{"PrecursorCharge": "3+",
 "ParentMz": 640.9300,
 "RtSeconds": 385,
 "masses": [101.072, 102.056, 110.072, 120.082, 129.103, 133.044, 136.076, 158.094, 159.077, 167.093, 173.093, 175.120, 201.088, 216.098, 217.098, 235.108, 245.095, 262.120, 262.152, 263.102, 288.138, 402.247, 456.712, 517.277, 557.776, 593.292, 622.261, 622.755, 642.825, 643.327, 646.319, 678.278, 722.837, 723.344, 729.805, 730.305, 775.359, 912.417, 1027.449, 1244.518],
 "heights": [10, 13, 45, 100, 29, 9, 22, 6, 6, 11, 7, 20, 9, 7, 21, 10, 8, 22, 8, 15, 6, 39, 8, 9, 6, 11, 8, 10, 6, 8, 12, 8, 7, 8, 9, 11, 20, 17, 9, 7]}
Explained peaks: 175.120 y(1) +R, 402.247 y(4) +AGV, 517.277 y(5) +D, 646.319 y(6) +E, 775.359 y(7) +E, 912.417 y(8) +H, 456.712 y(8)(2+), 1027.449 y(9) +N[Deamidated], 1244.518 y(11) +GC[Carbamidomethyl], 622.755 y(11)(2+), 730.305 y(13)(2+) +SQ, 262.120 b(2) +FN, 158.094 y(1)-NH3, 678.278 y(12)-NH3(2+), 245.095 b(2)-NH3, 173.093 int. AE-CO, 201.088 int. AE, 216.098 int. SQ, 101.072 immonium Q, 102.056 immonium E, 110.072 immonium H, 120.082 immonium F, 133.044 immonium C(cam)
Proposed sequence: FNAESQGC[Carbamidomethyl]N[Deamidated]HEEDAGVR, 80%; else FN[Deamidated]AESQGC[Carbamidomethyl]NHEEDAGVR, 10%; else FNAESQ[Deamidated]GC[Carbamidomethyl]NHEEDAGVR, 5%
Same sequence; the site is what is uncertain.
Source protein: Lysyl oxidase homolog 2 (LOXL2, Q9Y4K0); Protein positions: 407-423; Protein's organism: Homo sapiens

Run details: The material is from Homo sapiens. Conditions of this sample: strain: HUVEC (primary human umbilical vein endothelial cells); treatment: untreated; method: shotgun LC-MS/MS, Q Exactive. Proteins were digested with trypsin. The technique used to fragment the peptides was HCD.